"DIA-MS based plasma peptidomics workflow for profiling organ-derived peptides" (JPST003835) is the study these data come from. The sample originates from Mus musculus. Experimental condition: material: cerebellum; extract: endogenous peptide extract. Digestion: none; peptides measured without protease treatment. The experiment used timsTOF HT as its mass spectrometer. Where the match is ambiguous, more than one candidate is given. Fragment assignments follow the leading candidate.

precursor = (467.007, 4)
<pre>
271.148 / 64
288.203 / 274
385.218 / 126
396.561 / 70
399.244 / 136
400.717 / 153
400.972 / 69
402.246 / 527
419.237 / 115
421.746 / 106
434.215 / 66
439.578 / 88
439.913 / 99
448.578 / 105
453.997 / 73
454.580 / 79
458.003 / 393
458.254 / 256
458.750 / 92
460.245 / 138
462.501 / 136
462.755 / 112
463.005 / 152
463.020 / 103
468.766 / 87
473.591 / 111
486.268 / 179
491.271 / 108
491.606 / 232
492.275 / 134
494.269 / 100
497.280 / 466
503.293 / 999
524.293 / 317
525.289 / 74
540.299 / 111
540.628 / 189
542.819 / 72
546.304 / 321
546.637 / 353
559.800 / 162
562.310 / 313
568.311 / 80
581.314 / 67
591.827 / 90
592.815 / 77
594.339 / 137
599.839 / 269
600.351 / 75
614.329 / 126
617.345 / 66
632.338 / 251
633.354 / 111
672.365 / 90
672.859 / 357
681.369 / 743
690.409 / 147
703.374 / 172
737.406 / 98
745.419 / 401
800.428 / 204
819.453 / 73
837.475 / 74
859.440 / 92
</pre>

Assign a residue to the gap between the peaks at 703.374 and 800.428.
Subtraction gives 97.054, which matches the residue mass of proline (P) (97.053).

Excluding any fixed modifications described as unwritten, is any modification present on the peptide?
None.

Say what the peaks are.
503.293 [y4]; 681.369 [y11 2+]; 402.246 [y3]; 497.280 [y12 3+]; 745.419 [y12 2+]; 672.859 [b11-H2O 2+]; 546.637 [y13 3+ M+1]; 546.304 [y13 3+]; 524.293 [b8-H2O 2+]; 562.310 [internal-KYNR]; 288.203 [y2]; 599.839 [y10 2+]; 632.338 [y5]; 800.428 [y7]; 486.268 [b4-H2O]; 703.374 [y6]; 400.717 [y7 2+]; 463.005 [prec-NH3 4+ M+1]; 460.245 [b7-H2O 2+]; 399.244 [internal-NRK]; 462.501 [prec-H2O 4+]; 385.218 [y3-NH3]; 614.329 [y5-H2O]; 462.755 [prec-NH3 4+]; 672.365 [y11-H2O 2+]; 454.580 [y11 3+]; 542.819 [y9 2+]; 434.215 [internal-YNR]; 617.345 [b10 2+]

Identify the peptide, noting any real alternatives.
  EVFKYNRKPAETNLR	0.99

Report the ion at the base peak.
The annotation at m/z 503.293 is y4, which stands for the last 4 residues (TNLR), charge 1+.

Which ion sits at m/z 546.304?
The ion at m/z 546.304 is y13 3+, corresponding to the last 13 residues (FKYNRKPAETNLR), charge 3+.

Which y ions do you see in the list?
y2, y3, y4, y5, y6, y7, y9, y10, y11, y12 and y13.